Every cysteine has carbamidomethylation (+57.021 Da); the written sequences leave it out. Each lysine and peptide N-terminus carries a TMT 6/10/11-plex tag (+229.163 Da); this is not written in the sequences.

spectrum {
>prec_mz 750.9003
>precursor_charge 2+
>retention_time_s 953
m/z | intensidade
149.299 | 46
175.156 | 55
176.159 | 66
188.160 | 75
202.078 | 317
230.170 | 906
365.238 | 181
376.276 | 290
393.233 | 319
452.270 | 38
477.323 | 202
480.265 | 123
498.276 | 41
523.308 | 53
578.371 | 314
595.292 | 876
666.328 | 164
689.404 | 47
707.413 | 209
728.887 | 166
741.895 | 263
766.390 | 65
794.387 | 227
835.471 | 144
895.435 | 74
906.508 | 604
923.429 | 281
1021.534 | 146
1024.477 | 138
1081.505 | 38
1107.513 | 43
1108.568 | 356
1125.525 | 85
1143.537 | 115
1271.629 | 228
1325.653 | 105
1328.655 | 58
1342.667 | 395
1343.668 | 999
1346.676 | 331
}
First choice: YSDAQETTK (99%)
Share of listed intensity explained: 66% | Bonds covered: 8 of 8 | From protein: Outer membrane protein transport protein (OMPP1/FadL/TodX) (EU348_03500, A0A411DIS5) | Observed mass: 1499.786 Da | Residues whose order the peaks leave open: none
Matched peaks:
tag ion	230.170
a1	365.238
y1	376.276
b1	393.233
a2	452.270
y2	477.323
b2	480.265
y3	578.371
b3	595.292
b4	666.328
y4-H2O	689.404
y4	707.413
precursor-H2O 2+	741.895
a5	766.390
b5	794.387
y5	835.471
a6	895.435
y6	906.508
b6	923.429
y7	1021.534
b7	1024.477
b8-H2O	1107.513
y8	1108.568
b8	1125.525

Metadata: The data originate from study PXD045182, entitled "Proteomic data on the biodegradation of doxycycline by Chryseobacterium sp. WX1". The sample derives from Chryseobacterium sp. P567. Experimental condition: strain: WX1; material: cells; time: 24 h; medium: doxycycline degradation medium. Digestion was done with trypsin. Fragment spectra were generated by HCD and measured on Orbitrap Exploris 480.